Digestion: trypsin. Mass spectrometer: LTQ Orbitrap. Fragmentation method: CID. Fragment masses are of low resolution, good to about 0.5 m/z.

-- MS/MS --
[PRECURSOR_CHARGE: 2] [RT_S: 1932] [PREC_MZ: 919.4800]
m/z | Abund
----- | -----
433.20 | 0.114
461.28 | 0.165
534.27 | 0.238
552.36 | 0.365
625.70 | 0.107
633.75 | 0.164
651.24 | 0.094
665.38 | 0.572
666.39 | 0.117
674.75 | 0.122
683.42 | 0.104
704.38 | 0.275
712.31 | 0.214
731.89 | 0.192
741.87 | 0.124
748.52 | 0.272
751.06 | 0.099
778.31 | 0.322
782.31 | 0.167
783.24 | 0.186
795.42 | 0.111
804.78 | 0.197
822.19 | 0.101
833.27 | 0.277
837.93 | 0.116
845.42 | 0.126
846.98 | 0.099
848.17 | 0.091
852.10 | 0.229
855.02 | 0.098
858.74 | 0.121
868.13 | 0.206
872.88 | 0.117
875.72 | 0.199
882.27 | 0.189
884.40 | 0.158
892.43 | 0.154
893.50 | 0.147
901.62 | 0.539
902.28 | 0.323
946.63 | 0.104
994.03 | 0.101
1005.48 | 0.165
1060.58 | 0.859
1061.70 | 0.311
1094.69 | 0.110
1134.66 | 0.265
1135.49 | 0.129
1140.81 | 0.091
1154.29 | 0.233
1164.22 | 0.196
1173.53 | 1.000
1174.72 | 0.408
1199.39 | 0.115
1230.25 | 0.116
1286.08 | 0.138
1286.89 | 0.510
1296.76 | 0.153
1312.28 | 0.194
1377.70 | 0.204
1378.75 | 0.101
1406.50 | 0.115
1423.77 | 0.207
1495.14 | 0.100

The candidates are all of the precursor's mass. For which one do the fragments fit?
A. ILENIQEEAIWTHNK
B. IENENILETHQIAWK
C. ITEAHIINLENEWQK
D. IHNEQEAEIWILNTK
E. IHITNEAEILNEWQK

Answer: C
Totals of matched b and y ions: 1 for A, 2 for B, 18 for C, 4 for D and 5 for E.

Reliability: 99%
Peak identities:
m/z 461.28: y3
m/z 704.38: y5
m/z 833.27: y6
m/z 946.63: y7
m/z 1060.58: y8
m/z 1173.53: y9
m/z 1286.89: y10
m/z 1423.77: y11
m/z 552.36: b5
m/z 665.38: b6
m/z 892.43: b8
m/z 1005.48: b9
m/z 1134.66: b10
m/z 1377.70: b12
m/z 534.27: b5-H2O
m/z 666.39: b6 13C
m/z 1061.70: y8 13C
m/z 1135.49: b10 13C
m/z 1174.72: y9 13C
m/z 1378.75: b12 13C